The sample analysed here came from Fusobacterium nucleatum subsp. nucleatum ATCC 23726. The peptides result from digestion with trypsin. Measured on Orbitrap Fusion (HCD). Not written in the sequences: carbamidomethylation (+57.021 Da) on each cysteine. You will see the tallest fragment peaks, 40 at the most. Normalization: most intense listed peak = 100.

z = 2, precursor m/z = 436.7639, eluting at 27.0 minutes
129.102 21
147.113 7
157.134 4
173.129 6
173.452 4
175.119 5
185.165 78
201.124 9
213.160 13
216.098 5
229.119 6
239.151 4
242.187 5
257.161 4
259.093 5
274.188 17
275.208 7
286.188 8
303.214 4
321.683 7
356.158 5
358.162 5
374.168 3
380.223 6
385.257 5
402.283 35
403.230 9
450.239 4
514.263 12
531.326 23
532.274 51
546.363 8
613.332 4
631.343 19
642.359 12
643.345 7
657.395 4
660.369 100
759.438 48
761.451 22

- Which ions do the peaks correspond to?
  y1 +K = 147.113; y2 +R = 303.214; y3 +V = 402.283; y4 +E = 531.326; y5 +E = 660.369; y6 +V = 759.438; y6²⁺ = 380.223; b2 +IV = 213.160; y1-H2O = 129.102; y2-NH3 = 286.188; y3-NH3 = 385.257; y4-H2O²⁺ = 257.161; y5-H2O = 642.359; y5-NH3 = 643.345; y5-H2O²⁺ = 321.683; a2 = 185.165; VE-CO internal = 201.124; VE internal = 229.119; EE internal = 259.093; VEE internal = 358.162; EEVR internal = 514.263

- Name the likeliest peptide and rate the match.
  IVEEVRK
P(correct): 99%
Could also be: none

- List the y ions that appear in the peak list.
  y1, y2, y3, y4, y5 and y6.